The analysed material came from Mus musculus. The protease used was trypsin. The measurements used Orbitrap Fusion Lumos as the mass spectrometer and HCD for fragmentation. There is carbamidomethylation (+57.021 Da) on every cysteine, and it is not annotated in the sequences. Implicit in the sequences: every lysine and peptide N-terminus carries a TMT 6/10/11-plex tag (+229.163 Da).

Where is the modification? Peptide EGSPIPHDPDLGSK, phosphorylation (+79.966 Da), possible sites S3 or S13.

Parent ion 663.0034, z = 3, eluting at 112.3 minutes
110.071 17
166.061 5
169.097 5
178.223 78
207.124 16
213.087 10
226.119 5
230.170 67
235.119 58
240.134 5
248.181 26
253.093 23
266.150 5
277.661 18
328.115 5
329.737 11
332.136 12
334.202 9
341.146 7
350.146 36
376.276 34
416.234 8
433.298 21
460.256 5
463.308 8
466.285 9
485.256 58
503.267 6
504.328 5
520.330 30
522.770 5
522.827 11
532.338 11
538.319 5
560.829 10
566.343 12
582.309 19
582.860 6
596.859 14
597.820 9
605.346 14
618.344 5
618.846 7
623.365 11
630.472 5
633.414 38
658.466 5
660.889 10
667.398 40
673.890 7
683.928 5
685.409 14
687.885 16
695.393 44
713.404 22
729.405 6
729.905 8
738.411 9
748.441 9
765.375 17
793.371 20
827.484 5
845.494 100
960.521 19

The site that agrees with y3+ at 520.330, y4+ at 633.414 and y6+ at 845.494 is S3 and not S13. The answer is S3, corresponding to EGS(ph)PIPHDPDLGSK.

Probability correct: 99%
Fragment annotation:
* 110.071 = imm. H
* 230.170 = tag ion
* 328.115 = internal-DPD
* 350.146 = internal-PHD
* 376.276 = y1+
* 416.234 = b2+
* 463.308 = y2+
* 485.256 = b3-H3PO4+
* 520.330 = y3+
* 522.770 = b8-H3PO4++
* 582.309 = b4-H3PO4+
* 597.820 = y9++
* 633.414 = y4+
* 695.393 = b5-H3PO4+
* 748.441 = y5+
* 765.375 = a5+
* 793.371 = b5+
* 827.484 = y6-H2O+
* 845.494 = y6+
* 960.521 = y7+